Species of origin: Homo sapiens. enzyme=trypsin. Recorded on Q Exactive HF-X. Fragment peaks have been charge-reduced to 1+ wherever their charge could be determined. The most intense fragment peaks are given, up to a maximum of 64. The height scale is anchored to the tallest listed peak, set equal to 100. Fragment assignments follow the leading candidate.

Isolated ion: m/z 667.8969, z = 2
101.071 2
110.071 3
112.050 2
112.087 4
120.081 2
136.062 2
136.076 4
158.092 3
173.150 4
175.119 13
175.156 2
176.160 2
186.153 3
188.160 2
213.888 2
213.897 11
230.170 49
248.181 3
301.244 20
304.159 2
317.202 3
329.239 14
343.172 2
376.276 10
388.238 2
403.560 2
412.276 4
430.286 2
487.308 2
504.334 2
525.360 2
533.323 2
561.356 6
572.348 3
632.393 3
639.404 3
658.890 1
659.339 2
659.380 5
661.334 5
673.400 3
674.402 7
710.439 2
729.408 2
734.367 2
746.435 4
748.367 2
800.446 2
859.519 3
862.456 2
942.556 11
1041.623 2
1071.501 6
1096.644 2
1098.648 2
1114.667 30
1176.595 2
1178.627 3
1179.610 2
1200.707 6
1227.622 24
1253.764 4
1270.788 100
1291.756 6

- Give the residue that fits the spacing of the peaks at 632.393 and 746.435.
  Taking the difference yields 114.042, in agreement with asparagine (N), residue mass 114.043.

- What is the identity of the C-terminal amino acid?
  Residue: lysine (K).

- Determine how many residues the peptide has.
  A total of 8 residues.

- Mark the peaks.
  376.276: y1 +K[+229.1629] | 504.334: y2 +Q | 561.356: y3 +G | 632.393: y4 +A | 746.435: y5 +N | 859.519: y6 +L | 329.239: b1 +[+229.1629]-V | 487.308: y2-NH3 | 729.408: y5-NH3 | 942.556: y7-CH4SO | 412.276: b2-CH4SO | 525.360: b3-CH4SO | 639.404: b4-CH4SO | 710.439: b5-CH4SO | 301.244: a1 | 658.890: precursor-H2O++ | 659.380: precursor-NH3++ | 101.071: imm. Q | 230.170: whole tag

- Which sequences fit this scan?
  [+229.1629]-VM[+15.9949]LNAGQK[+229.1629], 0.99

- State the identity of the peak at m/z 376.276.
  The annotation at m/z 376.276 is y1, which stands for the last residue (K), charge 1+.

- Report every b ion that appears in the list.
  b1.

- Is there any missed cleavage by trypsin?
  No, none.

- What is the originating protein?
  Tensin-1 (TNS1, Q9HBL0), residues 1831 to 1838.